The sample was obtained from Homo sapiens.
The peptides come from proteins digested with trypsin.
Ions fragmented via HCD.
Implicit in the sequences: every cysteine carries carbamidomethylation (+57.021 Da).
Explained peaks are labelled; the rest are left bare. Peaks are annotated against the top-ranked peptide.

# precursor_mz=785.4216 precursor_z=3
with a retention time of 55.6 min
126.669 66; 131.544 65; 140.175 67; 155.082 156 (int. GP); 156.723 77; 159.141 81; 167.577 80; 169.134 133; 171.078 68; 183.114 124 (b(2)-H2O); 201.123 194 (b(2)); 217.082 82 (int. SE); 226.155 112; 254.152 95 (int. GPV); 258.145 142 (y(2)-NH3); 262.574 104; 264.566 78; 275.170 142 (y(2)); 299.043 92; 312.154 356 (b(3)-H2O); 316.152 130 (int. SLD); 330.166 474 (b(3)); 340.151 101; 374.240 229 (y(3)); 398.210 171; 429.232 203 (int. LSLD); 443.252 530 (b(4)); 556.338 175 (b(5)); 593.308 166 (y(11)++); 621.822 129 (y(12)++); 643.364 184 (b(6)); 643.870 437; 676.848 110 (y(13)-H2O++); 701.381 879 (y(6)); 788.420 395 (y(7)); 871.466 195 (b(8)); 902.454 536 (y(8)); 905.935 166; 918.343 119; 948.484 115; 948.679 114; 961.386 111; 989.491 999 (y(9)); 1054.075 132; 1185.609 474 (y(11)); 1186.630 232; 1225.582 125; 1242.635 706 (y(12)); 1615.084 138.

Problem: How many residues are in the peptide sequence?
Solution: The peptide has 22 residues.

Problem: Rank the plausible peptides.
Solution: LSELLSLDLQGPVSNSPTEVQK
Match confidence: 99%